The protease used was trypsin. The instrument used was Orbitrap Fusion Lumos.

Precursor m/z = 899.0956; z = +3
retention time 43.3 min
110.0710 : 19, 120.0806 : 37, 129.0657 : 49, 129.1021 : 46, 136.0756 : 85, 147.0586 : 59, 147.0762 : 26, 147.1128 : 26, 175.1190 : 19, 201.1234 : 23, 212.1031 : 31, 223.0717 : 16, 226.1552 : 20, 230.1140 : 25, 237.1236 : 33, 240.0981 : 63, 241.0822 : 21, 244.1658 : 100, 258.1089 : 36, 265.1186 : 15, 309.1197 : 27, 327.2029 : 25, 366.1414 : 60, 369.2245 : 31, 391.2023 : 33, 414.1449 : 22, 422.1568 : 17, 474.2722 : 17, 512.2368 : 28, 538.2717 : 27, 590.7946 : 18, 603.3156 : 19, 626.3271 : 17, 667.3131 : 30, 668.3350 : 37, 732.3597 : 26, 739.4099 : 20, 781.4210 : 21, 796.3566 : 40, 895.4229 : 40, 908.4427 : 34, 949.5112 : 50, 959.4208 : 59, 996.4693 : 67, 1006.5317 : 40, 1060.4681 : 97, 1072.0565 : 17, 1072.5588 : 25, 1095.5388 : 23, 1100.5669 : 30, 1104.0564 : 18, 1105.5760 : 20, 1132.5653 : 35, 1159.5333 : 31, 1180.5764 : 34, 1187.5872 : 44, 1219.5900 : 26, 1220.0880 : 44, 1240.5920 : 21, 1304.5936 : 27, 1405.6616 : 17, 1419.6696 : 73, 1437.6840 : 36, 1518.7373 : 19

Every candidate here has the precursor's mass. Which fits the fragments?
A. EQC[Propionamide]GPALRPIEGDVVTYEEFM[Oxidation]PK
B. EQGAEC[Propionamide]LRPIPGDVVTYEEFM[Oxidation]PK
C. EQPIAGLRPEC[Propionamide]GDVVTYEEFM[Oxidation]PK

The answer is EQC[Propionamide]GPALRPIEGDVVTYEEFM[Oxidation]PK, option A. Matches (b and y ions) = 14 for A, 12 for B and 12 for C.

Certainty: 90%
Assigned peaks: 147.1128 y1, 244.1658 y2, 391.2023 y3, 538.2717 y4, 667.3131 y5, 796.3566 y6, 959.4208 y7, 1060.4681 y8, 1159.5333 y9, 1104.0564 y19(2+), 1132.5653 y20(2+), 1219.5900 y21(2+), 258.1089 b2, 1437.6840 b13, 129.1021 y1-H2O, 226.1552 y2-H2O, 327.2029 y3-CH4SO, 474.2722 y4-CH4SO, 603.3156 y5-CH4SO, 732.3597 y6-CH4SO, 895.4229 y7-CH4SO, 996.4693 y8-CH4SO, 1240.5920 y10-H2O, 1072.0565 y19-CH4SO(2+), 1095.5388 y19-NH3(2+), 1100.5669 y20-CH4SO(2+), 1187.5872 y21-CH4SO(2+), 240.0981 b2-H2O, 241.0822 b2-NH3, 414.1449 b3-H2O, 908.4427 b8-H2O, 1419.6696 b13-H2O, 1518.7373 b14-H2O, 230.1140 a2, 201.1234 internal-VT, 237.1236 internal-TY-CO, 265.1186 internal-TY, 422.1568 internal-YEE, 512.2368 internal-PIEGD, 120.0806 imm(F), 136.0756 imm(Y), 1072.5588 y19-CH4SO(2+) iso1, 1220.0880 y21(2+) iso1